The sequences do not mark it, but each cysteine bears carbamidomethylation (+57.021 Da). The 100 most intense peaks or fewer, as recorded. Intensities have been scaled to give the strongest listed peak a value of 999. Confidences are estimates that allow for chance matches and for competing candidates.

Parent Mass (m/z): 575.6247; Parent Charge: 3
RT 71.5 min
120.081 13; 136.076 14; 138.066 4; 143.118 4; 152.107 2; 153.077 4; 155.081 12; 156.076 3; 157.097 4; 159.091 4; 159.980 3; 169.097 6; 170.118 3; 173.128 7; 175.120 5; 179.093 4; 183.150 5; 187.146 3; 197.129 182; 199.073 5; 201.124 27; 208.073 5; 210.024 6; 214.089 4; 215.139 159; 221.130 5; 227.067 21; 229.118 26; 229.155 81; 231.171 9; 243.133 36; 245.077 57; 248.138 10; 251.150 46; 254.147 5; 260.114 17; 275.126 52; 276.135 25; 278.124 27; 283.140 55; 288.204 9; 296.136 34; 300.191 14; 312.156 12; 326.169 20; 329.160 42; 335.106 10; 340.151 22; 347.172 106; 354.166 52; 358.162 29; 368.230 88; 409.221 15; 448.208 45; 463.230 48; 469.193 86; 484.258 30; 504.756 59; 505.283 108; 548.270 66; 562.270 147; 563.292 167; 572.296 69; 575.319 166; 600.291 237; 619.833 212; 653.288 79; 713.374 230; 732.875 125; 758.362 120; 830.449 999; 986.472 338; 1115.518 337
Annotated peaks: 231.171 is y2, 368.230 is y3, 505.283 is y4, 830.449 is y7, 484.258 is y8++, 563.292 is y10++, 619.833 is y11++, 243.133 is b2, 600.291 is b5, 758.362 is b7, 448.208 is b8++, 732.875 is y13-H2O++, 354.166 is b3-H2O, 469.193 is b4-H2O, 215.139 is a2, 201.124 is int DL-CO, 227.067 is int ED-H2O, 229.118 is int DL, 245.077 is int ED, 251.150 is int HL, 275.126 is int HH, 278.124 is int ASH-H2O, 296.136 is int ASH, 326.169 is int PLD, 340.151 is int LED-H2O, 358.162 is int LED, 409.221 is int LASH, 463.230 is int HPLD, 713.374 is int PLDHHL
Ranked matches:
1. ELEDLASHPLDHHLV (very high)
Modified residues: none
Theoretical neutral mass: 1723.8529 Da
Cleavages seen: 8 of 14
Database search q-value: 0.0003
Taxon: Homo sapiens
Order not shown by the fragments: E1-L2, E3-D4, A6-S7, P9-D11, L14-V15

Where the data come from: Species of origin: Homo sapiens. Sample conditions: clinical group: ovarian cancer metastasis; extract: ECM enrichment, urea solubilization, trypsin digest. Digested with trypsin. Note that the instrument was Q Exactive.